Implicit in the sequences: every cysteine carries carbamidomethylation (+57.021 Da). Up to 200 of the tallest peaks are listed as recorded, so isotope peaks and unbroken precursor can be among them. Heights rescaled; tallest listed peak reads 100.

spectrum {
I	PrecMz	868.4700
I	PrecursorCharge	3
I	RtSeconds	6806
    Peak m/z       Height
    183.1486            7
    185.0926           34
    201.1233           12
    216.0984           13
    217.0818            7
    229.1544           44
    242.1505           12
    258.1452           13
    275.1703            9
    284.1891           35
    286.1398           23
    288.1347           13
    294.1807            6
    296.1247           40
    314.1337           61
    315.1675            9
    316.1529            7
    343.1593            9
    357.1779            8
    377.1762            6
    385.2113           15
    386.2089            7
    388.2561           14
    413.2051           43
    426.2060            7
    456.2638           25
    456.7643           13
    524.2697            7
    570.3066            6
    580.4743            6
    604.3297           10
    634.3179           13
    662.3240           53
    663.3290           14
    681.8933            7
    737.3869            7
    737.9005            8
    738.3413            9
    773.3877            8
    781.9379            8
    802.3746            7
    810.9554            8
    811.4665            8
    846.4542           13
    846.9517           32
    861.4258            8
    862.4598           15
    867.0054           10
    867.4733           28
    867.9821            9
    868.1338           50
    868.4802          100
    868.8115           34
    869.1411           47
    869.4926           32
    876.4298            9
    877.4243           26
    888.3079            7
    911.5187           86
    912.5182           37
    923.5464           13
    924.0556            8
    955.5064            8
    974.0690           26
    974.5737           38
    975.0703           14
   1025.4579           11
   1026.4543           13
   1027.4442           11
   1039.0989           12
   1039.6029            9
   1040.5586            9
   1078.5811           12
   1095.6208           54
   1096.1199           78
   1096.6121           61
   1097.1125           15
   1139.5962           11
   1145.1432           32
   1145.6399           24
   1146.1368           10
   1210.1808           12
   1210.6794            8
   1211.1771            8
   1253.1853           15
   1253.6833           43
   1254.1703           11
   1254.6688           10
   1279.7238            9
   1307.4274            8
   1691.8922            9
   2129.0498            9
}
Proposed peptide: PSEVNETILRPLNVEPPLTDLQK with an M+1 precursor (confidence 0.90)
Intensity explained: 55%
Bonds covered: 13 of 22
Organism: Homo sapiens
Neutral mass: 2602.388 Da (M+1 peak)
Annotation: 185.0926 (b2) | 217.0818 (int(SE)) | 242.1505 (int(LQ)) | 258.1452 (y2-17) | 275.1703 (y2) | 286.1398 (a3) | 296.1247 (b3-18) | 314.1337 (b3) | 316.1529 (int(SEV)) | 343.1593 (int(EVN)) | 357.1779 (int(DLQ)) | 385.2113 (a4) | 388.2561 (y3) | 413.2051 (b4) | 456.2638 (y8^2+) | 456.7643 (y8^2+ M+1) | 524.2697 (int(PPLTD)) | 570.3066 (b10^2+) | 604.3297 (y5) | 781.9379 (b14^2+) | 846.4542 (b15^2+) | 846.9517 (b15^2+ M+1) | 862.4598 (precursor-17^3+) | 911.5187 (y8) | 912.5182 (y8 M+1) | 923.5464 (y16^2+) | 924.0556 (y16^2+ M+1) | 974.0690 (y17^2+) | 974.5737 (y17^2+ M+1) | 975.0703 (y17^2+ M+2) | 1040.5586 (y9) | 1095.6208 (y19^2+) | 1096.1199 (y19^2+ M+1) | 1096.6121 (y19^2+ M+2) | 1097.1125 (y19^2+ M+3) | 1139.5962 (b10) | 1145.1432 (y20^2+) | 1145.6399 (y20^2+ M+1) | 1146.1368 (y20^2+ M+2) | 1253.1853 (y22^2+) | 1253.6833 (y11) | 1691.8922 (b15)

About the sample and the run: In terms of species, the sample is from Homo sapiens. The protein sample was treated with trypsin for digestion. Fragmentation used: HCD.